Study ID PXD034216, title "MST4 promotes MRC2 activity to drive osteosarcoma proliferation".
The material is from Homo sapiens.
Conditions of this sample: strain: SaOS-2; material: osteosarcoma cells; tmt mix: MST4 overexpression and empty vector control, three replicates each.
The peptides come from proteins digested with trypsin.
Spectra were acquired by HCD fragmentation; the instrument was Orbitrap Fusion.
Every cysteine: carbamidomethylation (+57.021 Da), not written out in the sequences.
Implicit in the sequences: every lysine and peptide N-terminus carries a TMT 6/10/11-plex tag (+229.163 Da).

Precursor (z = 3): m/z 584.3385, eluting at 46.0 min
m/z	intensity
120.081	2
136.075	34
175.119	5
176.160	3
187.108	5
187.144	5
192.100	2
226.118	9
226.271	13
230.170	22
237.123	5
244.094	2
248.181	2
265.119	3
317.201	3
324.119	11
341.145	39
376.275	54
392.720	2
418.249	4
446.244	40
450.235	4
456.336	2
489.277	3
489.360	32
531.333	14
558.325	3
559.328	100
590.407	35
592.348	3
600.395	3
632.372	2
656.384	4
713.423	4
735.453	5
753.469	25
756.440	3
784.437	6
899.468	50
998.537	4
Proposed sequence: SELPQDVYTIK, 99%
Mods: only the fixed ones
Molecular formula: C74[13C]8H133N15[15N]2O24
Mass error: +1.0 ppm
Intensity explained: 87%
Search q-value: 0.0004
Neutral mass: 1749.994 Da
Fragment ions:
136.075,immonium Y
226.118,int PQ
230.170,cleaved tag
237.123,int YT-CO
244.094,int QD
265.119,int YT
317.201,b1
341.145,int PQD
376.275,y1
418.249,a2
446.244,b2
489.360,y2
531.333,a3
559.328,b3
590.407,y3
656.384,b4
735.453,y4-H2O
753.469,y4
756.440,a5
784.437,b5
899.468,b6
998.537,b7